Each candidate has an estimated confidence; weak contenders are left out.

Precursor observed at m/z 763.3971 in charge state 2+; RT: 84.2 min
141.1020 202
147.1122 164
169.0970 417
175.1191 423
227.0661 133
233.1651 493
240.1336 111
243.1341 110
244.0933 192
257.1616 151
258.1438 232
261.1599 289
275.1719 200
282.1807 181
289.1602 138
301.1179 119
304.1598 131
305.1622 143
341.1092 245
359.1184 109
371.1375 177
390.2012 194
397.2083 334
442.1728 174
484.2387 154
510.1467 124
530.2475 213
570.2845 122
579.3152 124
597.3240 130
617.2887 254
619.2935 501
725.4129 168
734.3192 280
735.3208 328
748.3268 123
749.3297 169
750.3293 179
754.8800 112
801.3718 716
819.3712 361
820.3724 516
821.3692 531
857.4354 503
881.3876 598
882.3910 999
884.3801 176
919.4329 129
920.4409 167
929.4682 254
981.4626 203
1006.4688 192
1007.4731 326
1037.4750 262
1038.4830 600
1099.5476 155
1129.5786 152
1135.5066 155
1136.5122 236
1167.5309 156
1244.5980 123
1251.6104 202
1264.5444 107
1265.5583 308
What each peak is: a2 = 141.1020, y1 = 147.1122, b2 = 169.0970, y2-H2O = 257.1616, y2-NH3 = 258.1438, y2 = 275.1719, b3 = 282.1807, internal-NED-H2O = 341.1092, internal-NED = 359.1184, y3 = 390.2012, b4 = 397.2083, b5 = 484.2387, b6-H2O = 579.3152, b6 = 597.3240, b7 = 725.4129, precursor-NH3(2+) = 754.8800, y7 = 801.3718, y8 = 929.4682, y10 = 1129.5786, y11 = 1244.5980, b12 = 1251.6104
Peptide: PALDSLKPANEDQK
Match confidence: 99%
Also possible: none close
Formula: C65H108N18O24 | Monoisotopic mass: 1524.7784 Da | Error: +0.8 ppm | Share of listed intensity explained: 28% | Bond coverage: 9 of 13 | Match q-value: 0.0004 | From protein: 60 kDa heat shock protein, mitochondrial (Hspd1, P63039) | Species: Rattus norvegicus | Neutral mass: 1524.780 Da | Peptide ends: one end was not made by the enzyme | Stretches of unproven order: P1-A2, P8-E11

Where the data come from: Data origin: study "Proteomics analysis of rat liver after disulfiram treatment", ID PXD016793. Sample species: Rattus norvegicus. Experimental condition: strain: Sprague-Dawley; material: liver; treatment: none (standard diet alone); dose: 0 mg/kg body weight; medium: standard diet; time: 12 weeks. Protein digestion was performed with trypsin. Instrument: Q Exactive, HCD.